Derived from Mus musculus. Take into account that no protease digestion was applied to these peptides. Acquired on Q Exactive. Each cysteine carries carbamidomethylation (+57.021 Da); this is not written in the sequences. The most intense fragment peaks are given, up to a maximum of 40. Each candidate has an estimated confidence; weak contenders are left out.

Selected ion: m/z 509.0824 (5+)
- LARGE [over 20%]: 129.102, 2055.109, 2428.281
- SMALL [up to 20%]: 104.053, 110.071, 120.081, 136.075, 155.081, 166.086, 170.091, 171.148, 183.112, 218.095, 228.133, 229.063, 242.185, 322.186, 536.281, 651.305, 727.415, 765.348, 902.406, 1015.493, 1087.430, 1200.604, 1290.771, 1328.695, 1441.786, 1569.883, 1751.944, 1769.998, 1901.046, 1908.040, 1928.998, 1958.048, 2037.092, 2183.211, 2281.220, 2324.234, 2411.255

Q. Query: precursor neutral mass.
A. 2540.376 Da, obtained as 5 × (m/z − 1.00728).

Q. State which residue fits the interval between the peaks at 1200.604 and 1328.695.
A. A gap of 128.091 fits lysine (K), residue mass 128.095.

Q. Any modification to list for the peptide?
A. No modification to report.

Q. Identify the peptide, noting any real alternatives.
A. LNMKPGMSLKIKGKIHNDVDRF [0.99]

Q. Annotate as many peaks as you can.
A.
| m/z | ion |
|---|---|
| 104.053 | imm(M) |
| 110.071 | imm(H) |
| 120.081 | imm(F) |
| 155.081 | int. PG |
| 166.086 | y1 |
| 228.133 | b2 |
| 242.185 | int. LK |
| 322.186 | y2 |
| 536.281 | y4 |
| 651.305 | y5 |
| 765.348 | y6 |
| 902.406 | y7 |
| 1015.493 | y8 |
| 1200.604 | y10 |
| 1328.695 | y11 |
| 1441.786 | y12 |
| 1569.883 | y13 |
| 1769.998 | y15 |
| 1901.046 | y16 |
| 1958.048 | y17 |
| 2037.092 | y18-H2O |
| 2055.109 | y18 |
| 2183.211 | y19 |
| 2411.255 | y21-NH3 |
| 2428.281 | y21 |